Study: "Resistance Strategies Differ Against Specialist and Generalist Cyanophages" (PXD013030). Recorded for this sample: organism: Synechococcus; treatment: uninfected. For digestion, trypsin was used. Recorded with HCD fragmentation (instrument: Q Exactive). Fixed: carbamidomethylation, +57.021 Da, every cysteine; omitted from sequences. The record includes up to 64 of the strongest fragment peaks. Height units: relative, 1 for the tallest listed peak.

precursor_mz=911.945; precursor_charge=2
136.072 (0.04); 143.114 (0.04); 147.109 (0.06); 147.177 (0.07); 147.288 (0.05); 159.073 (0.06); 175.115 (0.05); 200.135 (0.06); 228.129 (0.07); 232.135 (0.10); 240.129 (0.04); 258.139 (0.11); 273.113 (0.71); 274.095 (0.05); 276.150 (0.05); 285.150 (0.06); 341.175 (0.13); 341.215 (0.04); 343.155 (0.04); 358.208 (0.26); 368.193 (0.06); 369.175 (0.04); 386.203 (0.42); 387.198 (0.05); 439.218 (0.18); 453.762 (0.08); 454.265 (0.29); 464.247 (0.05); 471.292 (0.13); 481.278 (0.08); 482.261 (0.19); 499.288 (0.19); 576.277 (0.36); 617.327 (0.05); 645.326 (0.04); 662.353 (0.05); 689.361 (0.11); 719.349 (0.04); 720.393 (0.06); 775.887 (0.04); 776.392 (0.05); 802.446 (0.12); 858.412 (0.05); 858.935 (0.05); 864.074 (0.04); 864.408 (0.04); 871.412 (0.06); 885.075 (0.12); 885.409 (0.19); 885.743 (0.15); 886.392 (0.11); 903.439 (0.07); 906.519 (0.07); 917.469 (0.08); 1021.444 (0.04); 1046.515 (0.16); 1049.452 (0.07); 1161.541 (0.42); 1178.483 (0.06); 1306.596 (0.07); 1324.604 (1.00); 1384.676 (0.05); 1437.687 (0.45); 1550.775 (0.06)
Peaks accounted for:
a4: 358.208
b4-H2O: 368.193
b4-NH3: 369.175
b4: 386.203
y3: 439.218
a5: 471.292
b5-H2O: 481.278
b5-NH3: 482.261
b5: 499.288
y4: 576.277
b6-NH3: 645.326
b6: 662.353
y5: 689.361
y11^2: 719.349
y12^2: 775.887
y12^2 iso1: 776.392
y6: 802.446
precursor-NH3^2: 903.439
y7: 917.469
b9: 1021.444
y8: 1046.515
y9: 1161.541
y10-H2O: 1306.596
y10: 1324.604
b12: 1384.676
y11: 1437.687
y12: 1550.775
Ranking:
  TGNLLYDEDLLHYEK: secure
Modified residues: none | Molecular formula: C82H123N19O28 | Cleavages seen: 10 of 14 | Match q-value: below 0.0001 | Stretches of unproven order: T1-N3, Y13-K15